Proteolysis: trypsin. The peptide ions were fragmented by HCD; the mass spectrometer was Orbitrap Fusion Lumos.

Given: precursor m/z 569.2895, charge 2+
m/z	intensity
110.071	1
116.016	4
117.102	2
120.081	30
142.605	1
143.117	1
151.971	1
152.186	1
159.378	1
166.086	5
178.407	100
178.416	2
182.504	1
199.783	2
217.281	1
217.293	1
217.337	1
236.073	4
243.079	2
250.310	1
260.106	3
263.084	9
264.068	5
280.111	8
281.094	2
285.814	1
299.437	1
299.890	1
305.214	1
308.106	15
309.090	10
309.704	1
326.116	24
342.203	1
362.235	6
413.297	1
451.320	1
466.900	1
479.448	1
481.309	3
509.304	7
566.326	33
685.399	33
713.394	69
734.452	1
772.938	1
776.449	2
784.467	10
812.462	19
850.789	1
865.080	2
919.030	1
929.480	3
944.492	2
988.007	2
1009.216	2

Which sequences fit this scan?
  (+304.21)-GFGFVC(+57.02)F - almost certain, 99%

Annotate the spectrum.
y1 +F at 166.086, y2 +C(+57.02) at 326.116, b1 +(+304.21)-G at 362.235, b2 +F at 509.304, b3 +G at 566.326, b4 +F at 713.394, b5 +V at 812.462, y2-H2O at 308.106, a2 at 481.309, a4 at 685.399, a5 at 784.467, int VC(+57.02) at 260.106, imm. F at 120.081, cleaved tag at 305.214

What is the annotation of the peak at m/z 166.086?
Assignment for m/z 166.086: y1, i.e. the last residue (F), charge 1+.

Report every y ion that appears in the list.
y1 and y2.